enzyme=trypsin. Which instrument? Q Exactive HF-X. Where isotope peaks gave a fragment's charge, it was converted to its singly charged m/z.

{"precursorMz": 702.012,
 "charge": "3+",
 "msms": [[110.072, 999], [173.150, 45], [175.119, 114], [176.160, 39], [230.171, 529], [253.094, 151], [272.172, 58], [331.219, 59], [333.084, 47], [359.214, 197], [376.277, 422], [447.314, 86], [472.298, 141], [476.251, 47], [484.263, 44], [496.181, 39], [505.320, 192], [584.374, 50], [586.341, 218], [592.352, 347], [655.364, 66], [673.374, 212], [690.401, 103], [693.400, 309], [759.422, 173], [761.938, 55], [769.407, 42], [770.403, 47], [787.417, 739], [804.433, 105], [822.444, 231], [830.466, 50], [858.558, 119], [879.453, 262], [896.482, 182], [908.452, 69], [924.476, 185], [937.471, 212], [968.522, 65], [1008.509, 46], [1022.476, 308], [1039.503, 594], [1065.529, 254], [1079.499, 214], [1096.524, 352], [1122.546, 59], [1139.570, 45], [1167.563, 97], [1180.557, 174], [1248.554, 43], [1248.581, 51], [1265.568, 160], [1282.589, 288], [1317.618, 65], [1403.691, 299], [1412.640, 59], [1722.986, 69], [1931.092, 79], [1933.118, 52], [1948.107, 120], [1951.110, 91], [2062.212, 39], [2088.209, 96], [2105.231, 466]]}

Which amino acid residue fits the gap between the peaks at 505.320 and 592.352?
The peaks are 87.032 apart, matching serine (S) with residue mass 87.032.

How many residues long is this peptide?
Residues: 15.

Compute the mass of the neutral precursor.
2103.014 Da, obtained as 3 × (m/z − 1.00728).

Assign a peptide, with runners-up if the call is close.
[TMT6plex]-ELNSNHDGADETSEK[TMT6plex]
Match confidence: 99%

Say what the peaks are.
110.072 H immonium, 230.171 intact tag, 253.094 int HD, 331.219 a1, 359.214 b1, 376.277 y1, 472.298 b2, 505.320 y2, 586.341 b3, 592.352 y3, 655.364 b4-H2O, 673.374 b4, 693.400 y4, 759.422 a5, 769.407 b5-H2O, 787.417 b5, 804.433 y5-H2O, 822.444 y5, 896.482 a6, 924.476 b6, 937.471 y6, 1008.509 y7, 1022.476 b7-NH3, 1039.503 b7, 1065.529 y8, 1079.499 b8-NH3, 1096.524 b8, 1139.570 a9, 1167.563 b9, 1180.557 y9, 1265.568 b10-NH3, 1282.589 b10, 1317.618 y10

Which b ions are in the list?
b1, b2, b3, b4, b5, b6, b7, b8, b9 and b10.

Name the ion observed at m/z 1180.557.
Identity of m/z 1180.557: y9 - the last 9 residues (DGADETSEK), charge 1+.

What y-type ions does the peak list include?
y1, y2, y3, y4, y5, y6, y7, y8, y9 and y10.

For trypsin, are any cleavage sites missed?
It has none.